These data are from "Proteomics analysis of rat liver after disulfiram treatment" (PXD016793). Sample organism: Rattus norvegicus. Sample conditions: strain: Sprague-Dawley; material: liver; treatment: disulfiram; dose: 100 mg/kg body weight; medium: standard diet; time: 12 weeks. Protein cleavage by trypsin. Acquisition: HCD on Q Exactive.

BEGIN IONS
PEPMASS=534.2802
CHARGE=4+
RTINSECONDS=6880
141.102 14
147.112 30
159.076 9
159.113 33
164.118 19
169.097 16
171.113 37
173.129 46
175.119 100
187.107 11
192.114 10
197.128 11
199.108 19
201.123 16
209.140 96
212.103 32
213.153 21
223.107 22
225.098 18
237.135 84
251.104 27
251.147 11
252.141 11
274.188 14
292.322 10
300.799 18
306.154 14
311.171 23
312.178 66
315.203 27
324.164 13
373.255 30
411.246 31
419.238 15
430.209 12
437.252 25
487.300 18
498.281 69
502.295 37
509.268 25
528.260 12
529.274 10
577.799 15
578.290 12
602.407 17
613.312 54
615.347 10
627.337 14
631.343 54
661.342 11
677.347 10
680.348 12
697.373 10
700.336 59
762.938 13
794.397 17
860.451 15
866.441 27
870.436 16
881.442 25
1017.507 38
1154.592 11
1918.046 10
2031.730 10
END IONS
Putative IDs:
  HSAIFDRLDVVSYEEVVR (0.99)
Modified residues: none | Chemical formula: C95H148N26O30 | Theoretical neutral mass: 2133.0855 Da | Mass error: +2.9 ppm | Backbone bonds with an ion: 10 of 17
Ions assigned:
y1 175.119
y2 274.188
y3 373.255
y4 502.295
y5 631.343
y6 794.397
y7 881.442
b2 225.098
b9^2+ 528.260
b10 1154.592
b10^2+ 577.799
b11^2+ 627.337
Looks chimeric with: HVSLPAFNHLFGLSDSVHR (4+), giving b2 237.135, y2 312.178, b3 324.164, y3 411.246, b4 437.252, y4 498.281, y6 700.336, y9 1017.507